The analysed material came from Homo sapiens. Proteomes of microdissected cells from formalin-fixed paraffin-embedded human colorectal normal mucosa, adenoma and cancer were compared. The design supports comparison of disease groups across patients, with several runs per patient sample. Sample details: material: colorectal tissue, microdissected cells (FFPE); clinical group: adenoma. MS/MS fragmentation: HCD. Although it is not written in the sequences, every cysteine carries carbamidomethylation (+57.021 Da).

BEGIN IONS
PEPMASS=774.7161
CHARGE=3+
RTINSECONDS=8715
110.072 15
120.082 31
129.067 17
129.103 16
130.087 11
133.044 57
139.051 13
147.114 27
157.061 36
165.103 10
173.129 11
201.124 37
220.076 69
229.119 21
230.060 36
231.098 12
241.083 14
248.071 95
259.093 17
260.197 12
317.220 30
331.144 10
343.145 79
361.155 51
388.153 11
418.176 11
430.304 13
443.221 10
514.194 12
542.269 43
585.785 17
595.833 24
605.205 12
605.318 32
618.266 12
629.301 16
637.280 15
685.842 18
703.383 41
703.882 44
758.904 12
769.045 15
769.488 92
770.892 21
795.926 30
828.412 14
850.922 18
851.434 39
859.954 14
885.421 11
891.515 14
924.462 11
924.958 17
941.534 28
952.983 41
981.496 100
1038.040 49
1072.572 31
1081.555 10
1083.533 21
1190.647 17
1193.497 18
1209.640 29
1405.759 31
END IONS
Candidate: CSLGGEQGQPVHMGDPELLGIK (almost certain)
Elemental formula: C98H160N28O33S2
Calculated monoisotopic mass: 2321.1144 Da
Precursor mass error: +5.2 ppm
Intensity explained: 72%
Bond coverage: 16 of 21
Protein: D-glutamate cyclase, mitochondrial (DGLUCY, Q7Z3D6)
Protein positions: 182-203
Organism: Homo sapiens
Order not fixed by the main ion series: G8-Q9, P10-V11, G14-D15, P16-L18
Explained peaks: 110.07 H immonium | 129.10 y1-18 | 130.09 y1-17 | 133.04 a1 | 147.11 y1 | 173.13 internal SL-28 | 201.12 internal SL | 220.08 a2 | 230.06 b2-18 | 248.07 b2 | 260.20 y2 | 317.22 y3 | 343.15 b3-18 | 361.16 b3 | 418.18 b4 | 430.30 y4 | 605.32 y11^2 | 637.28 internal PVHMGD | 703.38 y13^2 | 703.88 y13^2 13C | 758.90 y14-17^2 | 769.05 parent-17^3 | 769.49 y7 | 795.93 y15^2 | 851.43 y16-17^2 | 859.95 y16^2 | 924.46 y17^2 | 924.96 y17^2 13C | 941.53 y9 | 952.98 y18^2 | 981.50 y19^2 | 1038.04 y20^2 | 1072.57 y10 | 1081.56 y21^2 | 1209.64 y11 | 1405.76 y13